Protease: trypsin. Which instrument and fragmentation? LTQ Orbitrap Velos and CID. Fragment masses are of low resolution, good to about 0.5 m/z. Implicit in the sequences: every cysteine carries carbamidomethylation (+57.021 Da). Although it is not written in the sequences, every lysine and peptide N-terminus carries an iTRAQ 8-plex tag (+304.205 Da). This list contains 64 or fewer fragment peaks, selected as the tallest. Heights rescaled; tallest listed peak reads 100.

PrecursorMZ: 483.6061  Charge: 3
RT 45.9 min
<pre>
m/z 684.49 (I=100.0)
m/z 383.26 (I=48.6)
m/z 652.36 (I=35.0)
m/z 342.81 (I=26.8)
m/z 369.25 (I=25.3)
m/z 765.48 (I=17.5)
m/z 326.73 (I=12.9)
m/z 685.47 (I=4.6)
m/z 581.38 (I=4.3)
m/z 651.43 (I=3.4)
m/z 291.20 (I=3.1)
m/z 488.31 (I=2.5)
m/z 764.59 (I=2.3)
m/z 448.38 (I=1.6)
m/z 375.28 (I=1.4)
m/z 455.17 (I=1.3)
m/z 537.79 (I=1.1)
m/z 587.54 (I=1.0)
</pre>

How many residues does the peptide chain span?
A total of 10 residues.

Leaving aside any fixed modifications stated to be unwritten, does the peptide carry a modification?
Yes, oxidation on M2.

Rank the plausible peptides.
1) EM(ox)AIPVLEAR, 99%

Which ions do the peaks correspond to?
375.28 = y3, 488.31 = y4, 684.49 = y6, 342.81 = y6^2+, 581.38 = b2, 291.20 = b2^2+, 652.36 = b3, 326.73 = b3^2+, 765.48 = b4, 383.26 = b4^2+, 685.47 = y6 isotope